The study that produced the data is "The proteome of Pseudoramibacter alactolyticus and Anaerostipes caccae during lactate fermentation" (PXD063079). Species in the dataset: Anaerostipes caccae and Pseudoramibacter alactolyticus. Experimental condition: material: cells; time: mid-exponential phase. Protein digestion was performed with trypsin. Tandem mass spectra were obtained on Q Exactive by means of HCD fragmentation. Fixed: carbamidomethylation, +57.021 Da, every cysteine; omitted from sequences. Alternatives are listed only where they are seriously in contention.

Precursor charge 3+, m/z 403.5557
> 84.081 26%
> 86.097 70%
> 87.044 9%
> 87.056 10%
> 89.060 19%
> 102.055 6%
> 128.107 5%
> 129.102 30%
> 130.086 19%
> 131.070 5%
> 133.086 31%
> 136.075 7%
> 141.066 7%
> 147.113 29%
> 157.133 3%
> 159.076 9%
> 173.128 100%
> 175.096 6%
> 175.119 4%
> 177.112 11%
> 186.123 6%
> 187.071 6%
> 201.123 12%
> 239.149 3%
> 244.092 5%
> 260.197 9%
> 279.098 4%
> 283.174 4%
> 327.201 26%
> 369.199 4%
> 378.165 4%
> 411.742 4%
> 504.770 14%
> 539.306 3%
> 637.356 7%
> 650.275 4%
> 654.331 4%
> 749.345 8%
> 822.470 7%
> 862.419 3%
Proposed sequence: SLGEGKDYVIK
Chance of being right: 99%
Modified residues: none; Monoisotopic mass: 1207.6449 Da; Precursor error: +0.3 ppm; Matched intensity: 69%; Bond coverage: 5 of 10; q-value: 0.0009; Species: Pseudoramibacter alactolyticus; Neutral mass: 1207.645 Da
Peak annotations: 173.128 a2; 86.097 imm L/I; 129.102 y1-H2O; 147.113 y1; 84.081 imm K-NH3; 130.086 y1-NH3; 504.770 y9^2; 201.123 b2; 260.197 y2; 159.076 int GE-CO; 136.075 imm Y; 637.356 y5; 822.470 y7; 186.123 int GK; 187.071 int GE; 102.055 imm E; 244.092 int GEG; 411.742 y7^2; 378.165 int DYV; 279.098 int DY